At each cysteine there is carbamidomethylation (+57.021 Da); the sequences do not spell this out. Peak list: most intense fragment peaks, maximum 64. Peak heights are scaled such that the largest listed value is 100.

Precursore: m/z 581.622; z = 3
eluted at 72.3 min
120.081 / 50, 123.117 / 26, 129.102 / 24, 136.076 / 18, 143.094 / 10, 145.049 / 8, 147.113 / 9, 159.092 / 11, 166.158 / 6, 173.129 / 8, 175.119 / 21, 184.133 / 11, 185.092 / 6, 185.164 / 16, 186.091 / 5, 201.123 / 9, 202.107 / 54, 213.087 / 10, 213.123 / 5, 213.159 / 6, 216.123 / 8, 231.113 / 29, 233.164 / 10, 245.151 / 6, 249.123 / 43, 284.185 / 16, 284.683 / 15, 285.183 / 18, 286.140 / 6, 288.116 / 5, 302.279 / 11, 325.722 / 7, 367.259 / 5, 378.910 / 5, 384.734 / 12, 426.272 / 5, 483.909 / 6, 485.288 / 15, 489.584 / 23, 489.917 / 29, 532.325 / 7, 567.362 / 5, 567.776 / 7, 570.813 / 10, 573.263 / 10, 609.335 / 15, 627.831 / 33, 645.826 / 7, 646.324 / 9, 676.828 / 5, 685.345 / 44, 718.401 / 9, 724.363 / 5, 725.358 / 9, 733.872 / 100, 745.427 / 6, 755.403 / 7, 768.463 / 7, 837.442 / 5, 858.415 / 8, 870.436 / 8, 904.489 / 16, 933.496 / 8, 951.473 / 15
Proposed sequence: EFPDNFRLDYALSR (confidence 0.99)
Mods: none
Molecular formula: C79H115N21O24
Theoretical neutral mass: 1741.8424 Da
Intensity explained: 44%
Bond coverage: 8 of 13
Source protein: ferredoxin--NADP(+) reductase (Esi_0112_0005, D8LCX8)
Assigned peaks: 120.081 = F immonium; 136.076 = Y immonium; 175.119 = y(1); 249.123 = a(2); 489.584 = y(12)+++; 489.917 = y(12)+++ 13C; 570.813 = y(9)++; 609.335 = y(5); 627.831 = y(10)++; 676.828 = y(11)-NH3++; 685.345 = y(11)++; 724.363 = y(6); 725.358 = y(12)-NH3++; 733.872 = y(12)++; 837.442 = y(7)

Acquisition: The sample is from Ectocarpus siliculosus. The study surveys histone post-translational modifications in the brown alga Ectocarpus by mass spectrometry of gel-purified histones. It combines this census with ChIP-seq and RNA-seq of sporophyte and gametophyte generations to relate histone marks to generation-biased gene expression. The deposited runs are identification runs. The sample: strain: Ec32; material: histones from isolated nuclei; extract: acid-extracted histones, SDS-PAGE gel band, protease digest. Protease used: trypsin. Which instrument and fragmentation? Q Exactive HF-X and HCD.